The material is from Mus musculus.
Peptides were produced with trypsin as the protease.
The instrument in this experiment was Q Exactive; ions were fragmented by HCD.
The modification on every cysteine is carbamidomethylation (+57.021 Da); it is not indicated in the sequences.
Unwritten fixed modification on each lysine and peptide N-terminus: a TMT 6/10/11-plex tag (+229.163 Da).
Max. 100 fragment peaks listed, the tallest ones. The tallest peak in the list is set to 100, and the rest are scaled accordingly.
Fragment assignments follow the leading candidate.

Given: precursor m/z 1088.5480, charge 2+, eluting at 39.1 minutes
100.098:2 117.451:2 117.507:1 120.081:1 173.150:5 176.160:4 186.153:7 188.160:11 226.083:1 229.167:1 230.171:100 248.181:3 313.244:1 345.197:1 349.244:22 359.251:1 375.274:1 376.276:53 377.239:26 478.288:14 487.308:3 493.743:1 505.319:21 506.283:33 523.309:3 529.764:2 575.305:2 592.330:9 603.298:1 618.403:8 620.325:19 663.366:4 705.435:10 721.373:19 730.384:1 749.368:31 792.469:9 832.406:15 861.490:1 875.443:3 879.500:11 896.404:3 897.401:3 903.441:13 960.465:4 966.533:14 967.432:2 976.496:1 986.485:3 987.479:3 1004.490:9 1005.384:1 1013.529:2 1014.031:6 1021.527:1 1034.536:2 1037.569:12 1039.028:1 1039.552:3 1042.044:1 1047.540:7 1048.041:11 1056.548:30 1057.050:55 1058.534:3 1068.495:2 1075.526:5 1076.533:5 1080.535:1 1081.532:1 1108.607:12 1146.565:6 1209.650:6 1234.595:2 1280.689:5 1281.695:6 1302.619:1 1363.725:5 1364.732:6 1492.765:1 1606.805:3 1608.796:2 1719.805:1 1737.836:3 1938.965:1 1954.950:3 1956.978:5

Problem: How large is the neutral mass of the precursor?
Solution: It comes to 2175.081 Da, via (m/z − 1.00728) × 2.

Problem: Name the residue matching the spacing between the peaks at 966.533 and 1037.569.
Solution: The match is alanine (A): gap 71.036, residue mass 71.037.

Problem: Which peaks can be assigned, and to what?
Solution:
m/z 376.276: y1
m/z 505.319: y2
m/z 618.403: y3
m/z 705.435: y4
m/z 792.469: y5
m/z 879.500: y6
m/z 966.533: y7
m/z 1037.569: y8
m/z 1108.607: y9
m/z 1209.650: y10
m/z 1280.689: y11
m/z 377.239: b1
m/z 506.283: b2
m/z 620.325: b3
m/z 749.368: b4
m/z 896.404: b5
m/z 967.432: b6
m/z 1068.495: b7
m/z 359.251: y1-NH3
m/z 487.308: y2-H2O
m/z 861.490: y6-H2O
m/z 1363.725: y12-CH4SO
m/z 1492.765: y13-CH4SO
m/z 1606.805: y14-CH4SO
m/z 603.298: b3-NH3
m/z 832.406: b5-CH4SO
m/z 903.441: b6-CH4SO
m/z 1004.490: b7-CH4SO
m/z 1075.526: b8-CH4SO
m/z 1146.565: b9-CH4SO
m/z 349.244: a1
m/z 478.288: a2
m/z 592.330: a3
m/z 721.373: a4
m/z 1056.548: p-CH4SO^2
m/z 120.081: F immonium
m/z 230.171: cleaved tag
m/z 897.401: b5 isotope
m/z 1057.050: p-CH4SO^2 isotope
m/z 1076.533: b8-CH4SO isotope
m/z 1281.695: y11 isotope
m/z 1364.732: y12-CH4SO isotope

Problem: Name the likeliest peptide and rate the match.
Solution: FENEM[Oxidation]ATAASSSSLEK
Posterior probability: 0.99
Other contenders: none close

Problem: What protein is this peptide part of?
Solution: Actin, alpha skeletal muscle (Acta1, P68134), residues 225 to 240; it is shared, with other genes numbering 4.